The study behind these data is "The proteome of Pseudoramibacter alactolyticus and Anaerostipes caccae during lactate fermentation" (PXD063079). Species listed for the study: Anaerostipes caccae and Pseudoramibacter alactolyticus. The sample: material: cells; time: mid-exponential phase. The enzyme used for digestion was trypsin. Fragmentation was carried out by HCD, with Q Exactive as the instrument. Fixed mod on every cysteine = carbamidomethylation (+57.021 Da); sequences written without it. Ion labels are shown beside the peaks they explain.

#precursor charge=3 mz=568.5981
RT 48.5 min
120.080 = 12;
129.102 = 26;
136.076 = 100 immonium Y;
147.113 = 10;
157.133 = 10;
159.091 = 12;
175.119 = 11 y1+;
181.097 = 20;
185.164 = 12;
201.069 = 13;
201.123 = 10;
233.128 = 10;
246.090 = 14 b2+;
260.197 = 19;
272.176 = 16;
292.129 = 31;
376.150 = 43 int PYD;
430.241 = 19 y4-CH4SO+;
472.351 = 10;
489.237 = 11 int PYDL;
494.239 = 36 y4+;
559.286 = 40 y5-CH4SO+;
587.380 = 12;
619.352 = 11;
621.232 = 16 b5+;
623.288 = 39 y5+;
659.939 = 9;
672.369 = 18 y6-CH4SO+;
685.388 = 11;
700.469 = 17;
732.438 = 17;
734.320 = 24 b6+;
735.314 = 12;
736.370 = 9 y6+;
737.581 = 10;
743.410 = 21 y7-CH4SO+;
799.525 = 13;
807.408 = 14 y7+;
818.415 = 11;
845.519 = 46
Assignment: MNPYDLYALETAM[Oxidation]R
Probability correct: 0.99
Next best: none found
Modifications: oxidation on M13
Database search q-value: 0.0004
Species: Anaerostipes caccae